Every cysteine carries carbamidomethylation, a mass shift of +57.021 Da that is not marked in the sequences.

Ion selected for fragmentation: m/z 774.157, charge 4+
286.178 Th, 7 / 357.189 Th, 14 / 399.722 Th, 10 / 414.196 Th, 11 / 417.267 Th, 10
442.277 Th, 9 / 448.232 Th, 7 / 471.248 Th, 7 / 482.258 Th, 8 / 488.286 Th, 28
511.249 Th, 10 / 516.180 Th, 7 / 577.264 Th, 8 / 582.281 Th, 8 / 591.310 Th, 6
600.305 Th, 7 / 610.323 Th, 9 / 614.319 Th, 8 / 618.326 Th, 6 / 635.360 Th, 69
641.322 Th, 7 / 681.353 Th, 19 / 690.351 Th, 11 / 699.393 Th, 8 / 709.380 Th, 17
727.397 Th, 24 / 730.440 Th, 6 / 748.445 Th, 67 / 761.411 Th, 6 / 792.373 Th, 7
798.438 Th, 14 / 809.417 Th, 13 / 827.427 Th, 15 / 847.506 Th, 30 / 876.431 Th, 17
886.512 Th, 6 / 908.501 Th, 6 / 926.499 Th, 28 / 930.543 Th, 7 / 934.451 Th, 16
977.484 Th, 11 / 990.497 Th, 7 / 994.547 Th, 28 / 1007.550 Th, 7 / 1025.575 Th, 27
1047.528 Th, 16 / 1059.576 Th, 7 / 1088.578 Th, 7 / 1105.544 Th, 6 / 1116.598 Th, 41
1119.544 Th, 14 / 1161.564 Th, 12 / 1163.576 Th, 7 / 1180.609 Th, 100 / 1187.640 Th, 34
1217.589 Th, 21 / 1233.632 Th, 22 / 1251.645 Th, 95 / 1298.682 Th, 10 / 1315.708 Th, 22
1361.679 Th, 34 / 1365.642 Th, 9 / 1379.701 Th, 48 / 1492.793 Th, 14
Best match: VVSVGDGIAQVYGLNEIQAGEM(ox)VLFANGVK, 99%
Modifications: oxidation on M22; Chemical formula: C137H221N35O44S; Calculated mass: 3092.5852 Da; Matched intensity: 64%; Cleavages seen: 15 of 29; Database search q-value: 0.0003; Measured neutral mass: 3092.599 Da; Residues whose order the peaks leave open: V1-S3, V4-G7, Y12-E16, G20-E21, A26-K30
Peak identities: 488.286 y5, 635.360 y6, 748.445 y7, 847.506 y8, 994.547 y9, 1180.609 y11, 1251.645 y12, 1379.701 y13, 690.351 y13(2+), 1492.793 y14, 286.178 b3, 614.319 b7, 727.397 b8, 798.438 b9, 926.499 b10, 1025.575 b11, 618.326 y6-NH3, 930.543 y9-CH4SO, 1163.576 y11-NH3, 1233.632 y12-H2O, 1315.708 y13-CH4SO, 1361.679 y13-H2O, 681.353 y13-H2O(2+), 709.380 b8-H2O, 908.501 b10-H2O, 1007.550 b11-H2O

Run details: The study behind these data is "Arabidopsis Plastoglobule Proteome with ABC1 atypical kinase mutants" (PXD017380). The sample was prepared from Arabidopsis thaliana. enzyme=trypsin. Instrument for these spectra: Q Exactive.